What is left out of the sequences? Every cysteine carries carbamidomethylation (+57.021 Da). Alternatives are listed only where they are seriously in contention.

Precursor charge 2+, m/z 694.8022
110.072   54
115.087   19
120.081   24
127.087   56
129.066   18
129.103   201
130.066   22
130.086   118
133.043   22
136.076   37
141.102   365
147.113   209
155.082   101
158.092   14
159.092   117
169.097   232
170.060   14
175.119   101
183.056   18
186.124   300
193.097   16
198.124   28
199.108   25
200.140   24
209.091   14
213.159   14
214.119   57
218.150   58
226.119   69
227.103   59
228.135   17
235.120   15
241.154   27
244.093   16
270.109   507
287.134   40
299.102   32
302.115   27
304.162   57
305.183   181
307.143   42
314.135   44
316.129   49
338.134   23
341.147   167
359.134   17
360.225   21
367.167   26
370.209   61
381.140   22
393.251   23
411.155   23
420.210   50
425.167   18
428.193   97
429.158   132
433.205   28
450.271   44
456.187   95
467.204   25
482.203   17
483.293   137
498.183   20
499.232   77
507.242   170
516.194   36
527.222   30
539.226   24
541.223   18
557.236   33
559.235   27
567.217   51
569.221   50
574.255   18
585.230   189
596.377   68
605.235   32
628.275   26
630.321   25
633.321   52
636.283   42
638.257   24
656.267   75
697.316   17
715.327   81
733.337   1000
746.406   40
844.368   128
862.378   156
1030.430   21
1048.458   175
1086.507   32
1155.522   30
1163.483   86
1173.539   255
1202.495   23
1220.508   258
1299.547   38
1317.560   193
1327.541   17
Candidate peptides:
* APGDWEPESDSAK (99%)
PTMs: none
Chemical formula: C59H85N15O24
Monoisotopic mass: 1387.5892 Da
Precursor error: +0.5 ppm
Cleavages seen: 12 of 12
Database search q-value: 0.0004
Organism: Spodoptera frugiperda
Precursor neutral mass: 1387.590 Da
Marked peaks:
- int. PG-CO, 127.09
- y1-H2O, 129.10
- y1-NH3, 130.09
- a2, 141.10
- y1, 147.11
- int. PG, 155.08
- imm(W), 159.09
- b2, 169.10
- a3, 198.12
- int. EP-CO, 199.11
- y2-H2O, 200.14
- int. EP-H2O, 209.09
- y2, 218.15
- b3, 226.12
- int. EP, 227.10
- int. PGD, 270.11
- int. DW, 302.12
- y3, 305.18
- int. PES, 314.14
- int. WE, 316.13
- b4, 341.15
- int. GDW, 359.13
- y4, 420.21
- int. PGDW, 456.19
- a5, 499.23
- y5, 507.24
- int. PESDS, 516.19
- b5, 527.22
- int. PGDWE, 585.23
- a6, 628.28
- y6, 636.28
- b6-H2O, 638.26
- b6, 656.27
- y7-H2O, 715.33
- y7, 733.34
- y8-H2O, 844.37
- y8, 862.38
- y9, 1048.46
- y10, 1163.48
- y11-H2O, 1202.50
- y11, 1220.51
- y12-H2O, 1299.55
- y12, 1317.56

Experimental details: The study covers Spodoptera frugiperda and Trichoplusia ni. Conditions of this sample: strain: Sf21; material: cells; extract: tryptic peptides, high pH reversed-phase prefractionated; method: MaxQuant Andromeda peak list, HCD FTMS. Digestion: trypsin. Charge deconvolution was applied to those fragments whose charge was readable.